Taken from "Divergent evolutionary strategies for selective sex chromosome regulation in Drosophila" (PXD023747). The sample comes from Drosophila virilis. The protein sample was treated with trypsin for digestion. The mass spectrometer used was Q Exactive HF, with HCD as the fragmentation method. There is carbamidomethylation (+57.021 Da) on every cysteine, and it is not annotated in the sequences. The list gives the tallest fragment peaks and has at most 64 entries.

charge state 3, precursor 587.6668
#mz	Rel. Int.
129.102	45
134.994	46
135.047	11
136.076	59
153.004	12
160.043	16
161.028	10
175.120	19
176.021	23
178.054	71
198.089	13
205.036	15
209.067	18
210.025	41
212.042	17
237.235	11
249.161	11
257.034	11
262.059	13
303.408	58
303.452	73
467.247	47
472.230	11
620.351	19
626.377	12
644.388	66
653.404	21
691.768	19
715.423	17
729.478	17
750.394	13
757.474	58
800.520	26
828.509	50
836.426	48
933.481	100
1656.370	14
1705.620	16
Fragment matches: y1 175.120 | y5 620.351 | y7 836.426 | y8 933.481 | y8²⁺ 467.247 | b5²⁺ 249.161 | b6 644.388 | b7 757.474 | b8 828.509 | b6-H2O 626.377 | a7 729.478 | a8 800.520
Proposed peptide: GRAVLFLAPSEAQFVR [very likely]
Formula: C81H129N23O21 | Precursor mass error: +3.0 ppm | Intensity explained: 41% | Backbone bonds with an ion: 7 of 15 | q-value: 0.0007 | Measured neutral mass: 1759.979 Da